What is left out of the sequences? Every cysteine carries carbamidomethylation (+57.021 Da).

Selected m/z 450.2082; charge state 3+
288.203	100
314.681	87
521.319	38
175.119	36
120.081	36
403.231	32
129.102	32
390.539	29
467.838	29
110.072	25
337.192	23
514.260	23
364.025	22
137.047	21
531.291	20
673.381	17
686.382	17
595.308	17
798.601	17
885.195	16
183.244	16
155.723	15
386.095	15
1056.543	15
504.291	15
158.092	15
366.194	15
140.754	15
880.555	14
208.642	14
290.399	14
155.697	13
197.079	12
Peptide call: LRSFS(ph)M(ox)QDLR - favoured, 80% / LRS(ph)FSM(ox)QDLR - outside chance, 20%
Organism: Homo sapiens
Fragment assignments (top candidate): F immonium at 120.081, y1-NH3 at 158.092, y1 at 175.119, y2 at 288.203, y3 at 403.231, b4 at 504.291, y4-NH3 at 514.260, y4 at 531.291

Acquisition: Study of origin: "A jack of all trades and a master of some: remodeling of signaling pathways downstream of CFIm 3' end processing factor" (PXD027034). The analysed material came from Homo sapiens. Conditions of this sample: material: cultured cells (cell line). What were the spectra measured on? Q Exactive HF.